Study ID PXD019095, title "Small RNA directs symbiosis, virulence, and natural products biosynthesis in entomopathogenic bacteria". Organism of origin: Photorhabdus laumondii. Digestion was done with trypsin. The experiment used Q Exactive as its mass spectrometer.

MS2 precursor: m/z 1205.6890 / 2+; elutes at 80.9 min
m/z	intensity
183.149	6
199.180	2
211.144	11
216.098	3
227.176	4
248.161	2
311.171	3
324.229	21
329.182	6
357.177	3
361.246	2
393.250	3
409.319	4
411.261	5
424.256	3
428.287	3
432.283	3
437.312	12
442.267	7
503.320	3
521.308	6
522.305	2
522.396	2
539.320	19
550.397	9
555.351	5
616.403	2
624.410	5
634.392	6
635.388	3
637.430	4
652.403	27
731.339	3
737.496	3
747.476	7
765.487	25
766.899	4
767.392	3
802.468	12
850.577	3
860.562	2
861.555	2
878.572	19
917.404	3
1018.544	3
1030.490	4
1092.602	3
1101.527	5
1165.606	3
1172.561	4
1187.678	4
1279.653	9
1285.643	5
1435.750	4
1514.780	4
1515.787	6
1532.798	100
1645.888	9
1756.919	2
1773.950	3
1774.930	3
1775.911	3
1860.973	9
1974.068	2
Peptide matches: {"ILPLLSQIPGVNFTDGELAALTK": "99%"}
Chemical formula: C111H184N26O33; Theoretical neutral mass: 2409.3519 Da; Mass error: +4.8 ppm; Matched intensity: 85%; Bond coverage: 17 of 22; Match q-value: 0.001; Source protein: Malate dehydrogenase (mdh, Q7MYW9); Position in protein: 182-204; Species: Photorhabdus laumondii; Observed mass: 2409.363 Da; Cleavage: one end was not made by the enzyme; Order not fixed by the main ion series: G10-V11, T14-D15, G16-E17, T22-K23
Explained peaks: int LP-CO 183.149; a2 199.180; int LP 211.144; int SQ 216.098; b2 227.176; y2 248.161; int LSQ-H2O 311.171; b3 324.229; int LSQ 329.182; y3 361.246; a4 409.319; int PLLS 411.261; y4 432.283; b4 437.312; int LLSQ 442.267; y5 503.320; a5 522.396; int PLLSQ 539.320; b5 550.397; y6 616.403; b6 637.430; int PLLSQI 652.403; a7 737.496; b7-H2O 747.476; b7 765.487; y15^2+ 766.899; y15^2+ isotope 767.392; y8 802.468; a8 850.577; b8-H2O 860.562; b8-H2O isotope 861.555; b8 878.572; y10 1018.544; y21^2+ 1092.602; y11 1165.606; y12 1279.653; y14 1435.750; y15-H2O 1514.780; y15-H2O isotope 1515.787; y15 1532.798; y16 1645.888; y17-NH3 1756.919; y17 1773.950; y17 isotope 1774.930; y17 2nd isotope 1775.911; y18 1860.973; y19 1974.068